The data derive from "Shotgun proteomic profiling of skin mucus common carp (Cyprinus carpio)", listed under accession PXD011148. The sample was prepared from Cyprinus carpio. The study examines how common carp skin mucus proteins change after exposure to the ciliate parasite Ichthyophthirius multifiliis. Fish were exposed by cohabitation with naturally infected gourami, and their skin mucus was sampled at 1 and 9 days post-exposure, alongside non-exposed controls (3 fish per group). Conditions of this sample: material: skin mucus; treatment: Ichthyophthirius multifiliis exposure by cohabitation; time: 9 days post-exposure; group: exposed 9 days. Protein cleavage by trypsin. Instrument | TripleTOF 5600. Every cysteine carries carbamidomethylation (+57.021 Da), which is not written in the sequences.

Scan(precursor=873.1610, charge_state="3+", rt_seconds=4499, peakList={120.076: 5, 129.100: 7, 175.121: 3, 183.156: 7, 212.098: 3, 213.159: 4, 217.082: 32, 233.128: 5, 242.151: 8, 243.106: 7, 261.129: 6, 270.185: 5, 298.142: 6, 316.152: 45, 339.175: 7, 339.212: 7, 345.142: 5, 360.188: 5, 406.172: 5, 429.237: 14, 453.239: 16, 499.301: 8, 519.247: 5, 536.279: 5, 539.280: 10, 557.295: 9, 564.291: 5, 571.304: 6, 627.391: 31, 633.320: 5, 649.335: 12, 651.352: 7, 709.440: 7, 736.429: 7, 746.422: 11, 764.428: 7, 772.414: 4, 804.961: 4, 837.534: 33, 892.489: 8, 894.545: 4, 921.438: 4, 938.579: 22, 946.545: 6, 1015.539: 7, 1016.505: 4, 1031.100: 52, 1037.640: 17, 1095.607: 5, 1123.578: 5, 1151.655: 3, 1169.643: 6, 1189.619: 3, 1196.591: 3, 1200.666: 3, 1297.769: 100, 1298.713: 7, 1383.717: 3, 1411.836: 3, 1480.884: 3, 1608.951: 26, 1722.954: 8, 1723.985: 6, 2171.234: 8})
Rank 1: SEVLQPIQNPTLPYVTPIPGGLRK
Conf.: high, 90%
Modifications: none
Error: -1.1 ppm
Precursor neutral mass: 2616.461 Da
Stretches of unproven order: S1-E2, P6-N9, P10-L12, P13-Y14, P17-I18, P19-K24
Annotation:
int(VL) 213.159
b2 217.082
int(LQ) 242.151
b3-H2O 298.142
b3 316.152
b4 429.237
b5-H2O 539.280
b5 557.295
y6 627.391
int(PIQNPT) 651.352
y8 837.534
y9 938.579
y19²⁺ 1031.100
y10 1037.640
y21²⁺ 1151.655
b11-H2O 1189.619
y12 1297.769
y15 1608.951
y20-H2O 2171.234